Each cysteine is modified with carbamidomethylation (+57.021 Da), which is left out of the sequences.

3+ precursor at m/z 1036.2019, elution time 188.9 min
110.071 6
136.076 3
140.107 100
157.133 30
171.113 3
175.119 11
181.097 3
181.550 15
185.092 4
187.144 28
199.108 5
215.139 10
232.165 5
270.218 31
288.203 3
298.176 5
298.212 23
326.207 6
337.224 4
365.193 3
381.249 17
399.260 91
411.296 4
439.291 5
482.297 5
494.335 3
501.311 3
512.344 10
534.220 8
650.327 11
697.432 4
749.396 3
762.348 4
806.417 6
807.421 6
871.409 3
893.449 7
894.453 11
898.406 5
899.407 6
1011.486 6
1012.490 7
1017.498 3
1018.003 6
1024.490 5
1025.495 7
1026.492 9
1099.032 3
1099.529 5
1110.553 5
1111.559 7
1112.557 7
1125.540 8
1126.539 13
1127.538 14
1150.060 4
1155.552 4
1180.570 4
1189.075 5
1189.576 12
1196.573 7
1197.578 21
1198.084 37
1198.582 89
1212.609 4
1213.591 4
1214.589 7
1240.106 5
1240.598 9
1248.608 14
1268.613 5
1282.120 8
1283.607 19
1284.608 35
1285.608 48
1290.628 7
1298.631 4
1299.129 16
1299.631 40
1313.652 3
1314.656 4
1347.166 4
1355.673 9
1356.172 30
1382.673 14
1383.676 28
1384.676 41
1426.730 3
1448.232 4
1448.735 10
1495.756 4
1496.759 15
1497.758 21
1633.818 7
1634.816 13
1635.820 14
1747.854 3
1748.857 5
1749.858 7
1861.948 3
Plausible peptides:
1) TLK(+56.03)LTTPTYGDLNHLVSATMSGVTTCLR (90%)
Modifications: propionylation on K3
Monoisotopic mass: 3105.5839 Da
Precursor error: +0.0 ppm
Matched intensity: 22%
Bond coverage: 15 of 27
Precursor neutral mass: 3105.584 Da
Order not shown by the fragments: T1-L2, T5-H14, T24-C26
Peaks accounted for:
110.071,imm. H
136.076,imm. Y
175.119,y1
187.144,a2
215.139,b2
288.203,y2
365.193,int. LNH
381.249,b3-H2O
399.260,b3
411.296,int. LK(+56.03)L
494.335,b4-H2O
512.344,b4
534.220,int. PTYGD
650.327,y5
749.396,y6
806.417,y7
893.449,y8
1024.490,y9
1125.540,y10
1196.573,y11
1283.607,y12
1382.673,y13
1495.756,y14

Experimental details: Species in the dataset: Escherichia coli and Homo sapiens. The study tests whether pre-fixing cells with 4% formaldehyde, optionally followed by Triton X-100 permeabilization, preserves cell structure and improves in situ protein labeling and crosslinking for crosslinking mass spectrometry. These runs are monovalent NHS-ester labeling experiments in A549 lung carcinoma cells, comparing live cells with formaldehyde-fixed and fixed plus permeabilized cells, to measure the percent of the proteome labeled. Proteolytic enzyme: trypsin. Tandem mass spectra were obtained on Orbitrap Eclipse by means of HCD fragmentation.